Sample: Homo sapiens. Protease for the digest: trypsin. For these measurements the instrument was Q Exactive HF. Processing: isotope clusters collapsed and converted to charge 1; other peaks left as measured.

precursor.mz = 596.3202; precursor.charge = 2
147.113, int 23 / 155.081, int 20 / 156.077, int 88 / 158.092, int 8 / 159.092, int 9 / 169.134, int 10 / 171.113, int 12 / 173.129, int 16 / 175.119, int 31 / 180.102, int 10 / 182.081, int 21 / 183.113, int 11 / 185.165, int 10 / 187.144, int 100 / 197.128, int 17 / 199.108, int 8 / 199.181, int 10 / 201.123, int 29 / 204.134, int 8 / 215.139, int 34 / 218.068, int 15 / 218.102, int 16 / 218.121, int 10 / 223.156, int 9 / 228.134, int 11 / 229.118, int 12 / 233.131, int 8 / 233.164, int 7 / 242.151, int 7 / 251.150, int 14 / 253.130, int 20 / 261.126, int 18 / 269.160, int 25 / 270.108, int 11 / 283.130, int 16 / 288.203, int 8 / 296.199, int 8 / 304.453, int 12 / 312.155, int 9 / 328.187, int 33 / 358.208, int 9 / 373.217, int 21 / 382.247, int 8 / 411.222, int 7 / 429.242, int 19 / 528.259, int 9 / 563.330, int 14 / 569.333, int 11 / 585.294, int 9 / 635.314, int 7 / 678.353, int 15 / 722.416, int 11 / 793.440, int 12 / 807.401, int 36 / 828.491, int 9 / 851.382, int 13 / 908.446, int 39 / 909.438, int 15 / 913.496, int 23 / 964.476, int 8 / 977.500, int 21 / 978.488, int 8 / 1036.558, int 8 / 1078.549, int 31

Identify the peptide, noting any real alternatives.
LGLTEDQFIR
Confidence: confident, 99%
Lower-ranked matches: -

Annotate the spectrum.
ion	m/z
y1-NH3	158.092
b2	171.113
y1	175.119
y2	288.203
y4	563.330
y5	678.353
y6	807.401
y7	908.446
y9	1078.549